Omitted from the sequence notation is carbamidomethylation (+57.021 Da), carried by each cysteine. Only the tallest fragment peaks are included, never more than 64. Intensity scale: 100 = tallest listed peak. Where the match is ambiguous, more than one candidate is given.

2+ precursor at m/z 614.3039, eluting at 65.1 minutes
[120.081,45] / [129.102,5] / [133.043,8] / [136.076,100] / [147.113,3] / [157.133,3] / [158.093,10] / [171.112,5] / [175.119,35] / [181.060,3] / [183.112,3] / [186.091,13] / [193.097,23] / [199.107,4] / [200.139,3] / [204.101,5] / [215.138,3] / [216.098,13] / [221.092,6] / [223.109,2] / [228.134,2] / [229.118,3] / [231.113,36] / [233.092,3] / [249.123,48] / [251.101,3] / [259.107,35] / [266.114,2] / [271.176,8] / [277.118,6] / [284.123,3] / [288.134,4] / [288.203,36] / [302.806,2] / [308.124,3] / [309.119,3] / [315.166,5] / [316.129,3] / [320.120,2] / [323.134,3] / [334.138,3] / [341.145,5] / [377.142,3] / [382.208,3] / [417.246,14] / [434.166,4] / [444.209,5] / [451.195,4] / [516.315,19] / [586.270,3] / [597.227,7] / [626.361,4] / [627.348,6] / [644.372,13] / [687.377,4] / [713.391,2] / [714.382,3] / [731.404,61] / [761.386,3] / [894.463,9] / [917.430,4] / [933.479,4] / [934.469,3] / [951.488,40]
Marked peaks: 175.119 [y1+ +R]; 288.203 [y2+ +I]; 417.246 [y3+ +E]; 516.315 [y4+ +V]; 644.372 [y5+ +Q]; 731.404 [y6+ +S]; 894.463 [y7+ +Y]; 951.488 [y8+ +G]; 277.118 [b2+ +EF]; 334.138 [b3+ +G]; 158.093 [y1-NH3+]; 271.176 [y2-NH3+]; 626.361 [y5-H2O+]; 627.348 [y5-NH3+]; 713.391 [y6-H2O+]; 714.382 [y6-NH3+]; 933.479 [y8-H2O+]; 934.469 [y8-NH3+]; 259.107 [b2-H2O+]; 316.129 [b3-H2O+]; 249.123 [a2+]; 193.097 [internal GY-CO]; 200.139 [internal QV-CO]; 216.098 [internal SQ]; 221.092 [internal GY]; 223.109 [internal YS-CO]; 228.134 [internal QV]; 229.118 [internal VE]; 233.092 [internal YS-H2O]; 251.101 [internal YS]; 308.124 [internal GYS]; 315.166 [internal SQV]; 444.209 [internal SQVE]; 120.081 [F immonium]; 136.076 [Y immonium]
Leading candidate: EFGYSQVEIR - 0.99
Elemental formula: C55H82N14O18
Calculated mass: 1226.5932 Da
Source protein: GMP synthase [glutamine-hydrolyzing] (guaA, B4EY59)
Location: 107-116
Species: Proteus mirabilis
Observed mass: 1226.593 Da
Residues the ladder does not order: E1-F2

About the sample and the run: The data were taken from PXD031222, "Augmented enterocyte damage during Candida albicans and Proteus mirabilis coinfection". Species listed for the study: Candida albicans and Proteus mirabilis HI4320. Recorded for this sample: strain: HI4320; medium: KBM cell culture medium; treatment: none (unconditioned medium); time: 5 h. Proteins were cut into peptides with trypsin. Instrument: Q Exactive HF.